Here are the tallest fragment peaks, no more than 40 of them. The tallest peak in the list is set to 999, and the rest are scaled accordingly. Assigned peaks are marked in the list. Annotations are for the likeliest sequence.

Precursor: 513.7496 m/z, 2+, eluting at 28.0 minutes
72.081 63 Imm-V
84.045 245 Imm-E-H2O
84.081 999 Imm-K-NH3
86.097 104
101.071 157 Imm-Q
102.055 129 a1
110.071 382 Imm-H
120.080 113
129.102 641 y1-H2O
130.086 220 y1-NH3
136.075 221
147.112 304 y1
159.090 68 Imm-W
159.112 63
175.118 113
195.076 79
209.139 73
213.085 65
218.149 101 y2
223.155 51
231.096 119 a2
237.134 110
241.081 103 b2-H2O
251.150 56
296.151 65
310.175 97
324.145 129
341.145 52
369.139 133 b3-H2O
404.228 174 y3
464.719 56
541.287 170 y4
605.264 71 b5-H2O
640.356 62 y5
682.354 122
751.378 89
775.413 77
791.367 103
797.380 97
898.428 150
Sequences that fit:
* EEQVHWAK, 90%
Modified residues: none; Molecular formula: C46H67N13O14; Share of listed intensity explained: 67%; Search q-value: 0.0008; Taxon: Mytilus edulis; Order not shown by the fragments: E1-Q3

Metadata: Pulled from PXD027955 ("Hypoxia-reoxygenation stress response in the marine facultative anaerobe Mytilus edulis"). organism=Mytilus edulis. Experimental condition: material: digestive gland mitochondria; extract: phosphoprotein enrichment; treatment: hypoxia-reoxygenation (10 min anoxia, 15 min reoxygenation). Peptides were generated by digestion with trypsin. Spectra were acquired on Q Exactive.